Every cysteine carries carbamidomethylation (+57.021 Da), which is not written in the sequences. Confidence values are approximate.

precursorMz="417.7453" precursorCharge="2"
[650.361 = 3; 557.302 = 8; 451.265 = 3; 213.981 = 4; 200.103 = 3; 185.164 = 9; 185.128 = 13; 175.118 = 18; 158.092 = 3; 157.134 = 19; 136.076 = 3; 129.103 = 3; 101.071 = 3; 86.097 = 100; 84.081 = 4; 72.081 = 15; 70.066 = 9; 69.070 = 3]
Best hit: IAAQLYR (leaning)
Peak labels:
86.097 imm. L/I
101.071 imm. Q
136.076 imm. Y
157.134 a2
158.092 y1-17
175.118 y1
185.128 b2
200.103 int(AQ)
451.265 y3
650.361 y5

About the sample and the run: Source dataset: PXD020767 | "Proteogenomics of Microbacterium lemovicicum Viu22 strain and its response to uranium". Sample origin: Microbacterium sp. LEw-1055. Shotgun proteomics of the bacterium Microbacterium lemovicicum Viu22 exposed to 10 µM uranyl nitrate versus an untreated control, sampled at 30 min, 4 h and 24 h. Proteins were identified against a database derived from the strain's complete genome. Proteins were proteolysed with trypsin. Acquisition was done on Q Exactive HF.